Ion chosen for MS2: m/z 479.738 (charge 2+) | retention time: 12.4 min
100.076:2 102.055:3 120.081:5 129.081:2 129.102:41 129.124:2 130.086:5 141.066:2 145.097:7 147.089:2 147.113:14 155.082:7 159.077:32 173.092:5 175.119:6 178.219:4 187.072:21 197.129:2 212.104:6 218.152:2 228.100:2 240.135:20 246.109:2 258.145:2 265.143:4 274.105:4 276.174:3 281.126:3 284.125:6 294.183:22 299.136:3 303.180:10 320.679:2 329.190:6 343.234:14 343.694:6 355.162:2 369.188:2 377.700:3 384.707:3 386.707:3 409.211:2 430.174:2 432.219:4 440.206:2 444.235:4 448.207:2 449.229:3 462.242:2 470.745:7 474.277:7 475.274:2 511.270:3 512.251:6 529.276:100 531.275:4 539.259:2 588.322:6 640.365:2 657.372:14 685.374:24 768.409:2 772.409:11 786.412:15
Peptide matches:
- DASPNMPVK (prob. 99%)
Formula: C40H67N11O14S
Monoisotopic mass: 957.4590 Da
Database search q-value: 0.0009
Precursor neutral mass: 957.461 Da
Annotated peaks:
129.10,y1-H2O+
159.08,a2+
685.37,y6+
187.07,b2+
343.23,y3+
147.11,y1+
772.41,y7+
474.28,y4+
588.32,y5+
130.09,y1-NH3+
274.11,b3+
377.70,y7-H2O++
281.13,SPN-H2O internal
299.14,SPN internal
386.71,y7++
246.11,a3+

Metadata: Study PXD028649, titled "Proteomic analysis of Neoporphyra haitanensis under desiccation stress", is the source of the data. In terms of species, the sample is from Pyropia haitanensis. Conditions of this sample: material: thalli; treatment: hydrated (control). Enzyme: trypsin. How were the spectra acquired? On Orbitrap Fusion Lumos, using HCD.